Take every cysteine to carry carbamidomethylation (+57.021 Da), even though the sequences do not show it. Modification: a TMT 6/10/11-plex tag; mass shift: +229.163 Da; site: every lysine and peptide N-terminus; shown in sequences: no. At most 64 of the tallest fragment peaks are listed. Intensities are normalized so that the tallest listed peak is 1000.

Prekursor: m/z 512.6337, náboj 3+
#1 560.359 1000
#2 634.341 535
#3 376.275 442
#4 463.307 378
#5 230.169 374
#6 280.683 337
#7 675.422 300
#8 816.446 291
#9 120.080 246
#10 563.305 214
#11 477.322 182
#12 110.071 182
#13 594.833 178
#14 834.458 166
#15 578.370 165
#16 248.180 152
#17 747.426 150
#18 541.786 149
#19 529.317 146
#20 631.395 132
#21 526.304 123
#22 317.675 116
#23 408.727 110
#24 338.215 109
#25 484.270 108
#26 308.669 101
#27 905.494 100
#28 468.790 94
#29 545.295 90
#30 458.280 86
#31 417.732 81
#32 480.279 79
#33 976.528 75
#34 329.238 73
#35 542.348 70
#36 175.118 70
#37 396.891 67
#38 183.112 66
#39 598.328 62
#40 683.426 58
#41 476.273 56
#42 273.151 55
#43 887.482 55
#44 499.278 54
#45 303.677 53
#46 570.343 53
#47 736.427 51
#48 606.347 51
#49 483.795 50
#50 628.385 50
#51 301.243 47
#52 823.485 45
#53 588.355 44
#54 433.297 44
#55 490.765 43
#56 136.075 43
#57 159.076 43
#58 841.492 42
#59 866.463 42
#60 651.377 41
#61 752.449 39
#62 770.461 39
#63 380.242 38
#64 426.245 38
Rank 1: VM(ox)SALSAAPSK
Estimated probability: 99%
Could also be: none
Mods: oxidation on M2
Formula: C61[13C]8H120N14[15N]2O20S
Monoisotopic mass: 1534.8795 Da
Error: -0.1 ppm
Explained intensity: 57%
Backbone bonds with an ion: 10 of 10
Neutral mass: 1534.879 Da
Peak labels: 159.076 = int(SA), 230.169 = tag ion, 280.683 = y3 2+, 301.243 = a1, 329.238 = b1, 376.275 = y1, 463.307 = y2, 476.273 = b2, 542.348 = y3-H2O, 545.295 = b3-H2O, 560.359 = y3, 563.305 = b3, 570.343 = b4-CH4SO, 606.347 = a4, 631.395 = y4, 634.341 = b4, 683.426 = b5-CH4SO, 747.426 = b5, 770.461 = b6-CH4SO, 816.446 = b6-H2O, 834.458 = b6, 841.492 = b7-CH4SO, 887.482 = b7-H2O, 905.494 = b7, 976.528 = b8

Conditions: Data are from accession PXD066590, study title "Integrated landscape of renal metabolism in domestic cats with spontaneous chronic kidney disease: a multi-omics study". Taxonomy: Felis catus. Sample conditions: material: kidney cortex. Digestion was done with trypsin. Measured on Orbitrap Fusion Lumos.